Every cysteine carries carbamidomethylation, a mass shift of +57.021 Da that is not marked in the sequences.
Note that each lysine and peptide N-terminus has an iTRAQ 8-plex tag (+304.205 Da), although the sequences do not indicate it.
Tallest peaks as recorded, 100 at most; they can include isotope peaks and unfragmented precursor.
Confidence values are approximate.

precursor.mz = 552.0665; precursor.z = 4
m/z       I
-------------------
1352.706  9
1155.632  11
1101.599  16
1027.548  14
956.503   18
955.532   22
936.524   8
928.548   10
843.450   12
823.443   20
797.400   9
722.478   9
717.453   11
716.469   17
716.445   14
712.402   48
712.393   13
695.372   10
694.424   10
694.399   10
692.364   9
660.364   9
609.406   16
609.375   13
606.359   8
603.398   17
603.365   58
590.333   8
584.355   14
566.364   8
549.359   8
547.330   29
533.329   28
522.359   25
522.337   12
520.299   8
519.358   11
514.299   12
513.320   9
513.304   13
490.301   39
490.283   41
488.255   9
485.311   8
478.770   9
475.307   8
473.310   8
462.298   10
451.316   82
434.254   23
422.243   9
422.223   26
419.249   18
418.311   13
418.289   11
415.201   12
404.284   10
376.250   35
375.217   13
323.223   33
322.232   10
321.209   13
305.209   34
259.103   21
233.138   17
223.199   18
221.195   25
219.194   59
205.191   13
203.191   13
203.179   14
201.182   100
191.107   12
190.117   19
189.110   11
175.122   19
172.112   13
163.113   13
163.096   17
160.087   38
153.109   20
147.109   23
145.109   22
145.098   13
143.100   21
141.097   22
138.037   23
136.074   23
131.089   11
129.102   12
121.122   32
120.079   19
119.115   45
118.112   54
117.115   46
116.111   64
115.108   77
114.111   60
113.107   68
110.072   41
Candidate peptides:
#1 AHAQMLAQQSLISAK 0.90
Formula: C82[13C]14H165N27[15N]2O27S
Mass error: -8.7 ppm
Share of listed intensity explained: 38%
Cleavages seen: 12 of 14
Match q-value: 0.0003
From protein: argininosuccinate lyase (Ahy_A08g038550, A0A445BTQ3)
Location: 93-107
Precursor neutral mass: 2204.237 Da
Residues whose order the peaks leave open: Q9-S10, I12-S13
Annotation: 451.316 = y1 +K; 522.359 = y2 +A; 722.478 = y4 +IS; 418.289 = y5^2+ +L; 376.250 = b1 +A; 513.304 = b2 +H; 584.355 = b3 +A; 712.402 = b4 +Q; 843.450 = b5 +M; 422.223 = b5^2+; 478.770 = b6^2+ +L; 1027.548 = b7 +A; 514.299 = b7^2+; 1155.632 = b8 +Q; 694.399 = b4-H2O; 695.372 = b4-NH3; 1352.706 = b10-H2O; 485.311 = a2; 110.072 = Imm-H; 113.107 = reporter ion; 114.111 = reporter ion; 115.108 = reporter ion; 116.111 = reporter ion; 117.115 = reporter ion; 118.112 = reporter ion; 119.115 = reporter ion; 121.122 = reporter ion

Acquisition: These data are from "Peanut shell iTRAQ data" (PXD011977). The biological material was derived from Arachis hypogaea. The sample: run type: fraction series; material: shell; extract: high-pH reversed-phase peptide fraction; itraq channels: mixed treatment conditions. The peptides come from proteins digested with trypsin. Run on TripleTOF 5600.